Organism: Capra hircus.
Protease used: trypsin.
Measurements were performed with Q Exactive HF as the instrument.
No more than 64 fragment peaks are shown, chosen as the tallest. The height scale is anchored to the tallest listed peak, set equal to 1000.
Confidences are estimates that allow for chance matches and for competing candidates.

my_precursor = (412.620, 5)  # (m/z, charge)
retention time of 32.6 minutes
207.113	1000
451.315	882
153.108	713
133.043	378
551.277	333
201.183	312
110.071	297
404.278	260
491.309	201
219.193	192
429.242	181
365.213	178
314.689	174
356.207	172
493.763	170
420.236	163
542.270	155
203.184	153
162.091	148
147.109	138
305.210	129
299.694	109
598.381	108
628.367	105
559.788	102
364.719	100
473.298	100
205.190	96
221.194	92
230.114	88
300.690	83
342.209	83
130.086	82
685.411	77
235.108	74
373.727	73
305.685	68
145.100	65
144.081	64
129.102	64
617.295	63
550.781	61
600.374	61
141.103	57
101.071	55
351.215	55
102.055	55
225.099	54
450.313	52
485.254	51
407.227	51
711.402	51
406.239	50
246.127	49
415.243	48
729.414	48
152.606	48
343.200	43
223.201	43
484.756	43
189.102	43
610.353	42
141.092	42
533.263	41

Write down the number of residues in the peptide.
A total of 12 residues.

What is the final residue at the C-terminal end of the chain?
The residue is lysine (K).

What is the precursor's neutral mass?
2058.064 Da = 5 × (m/z − 1.00728).

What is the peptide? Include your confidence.
(+304.21)-VSHTQEDC(+57.02)LSFK(+304.21)
Confidence: 0.99
Close rivals: none

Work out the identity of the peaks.
101.071 [imm(Q)] | 102.055 [imm(E)] | 110.071 [imm(H)] | 133.043 [imm(C(cam))] | 207.113 [SF-CO internal] | 225.099 [SH internal] | 230.114 [TQ internal] | 235.108 [SF internal] | 299.694 [y2^2+] | 305.210 [intact tag] | 305.685 [b3-H2O^2+] | 314.689 [b3^2+] | 356.207 [b4-H2O^2+] | 365.213 [b4^2+] | 404.278 [b1] | 420.236 [b5-H2O^2+] | 429.242 [b5^2+] | 451.315 [y1] | 473.298 [b2-H2O] | 484.756 [b6-H2O^2+] | 485.254 [b6-H2O^2+ isotope] | 491.309 [b2] | 493.763 [b6^2+] | 542.270 [b7-H2O^2+] | 551.277 [b7^2+] | 598.381 [y2] | 600.374 [a3] | 610.353 [b3-H2O] | 628.367 [b3] | 685.411 [y3] | 711.402 [b4-H2O] | 729.414 [b4]

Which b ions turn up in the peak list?
b1, b2, b3, b4, b5, b6 and b7.

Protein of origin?
Complement C3 (C3, A0A452DX18), residues 1451 to 1462; it is shared, with other genes numbering 10.

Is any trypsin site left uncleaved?
None were missed.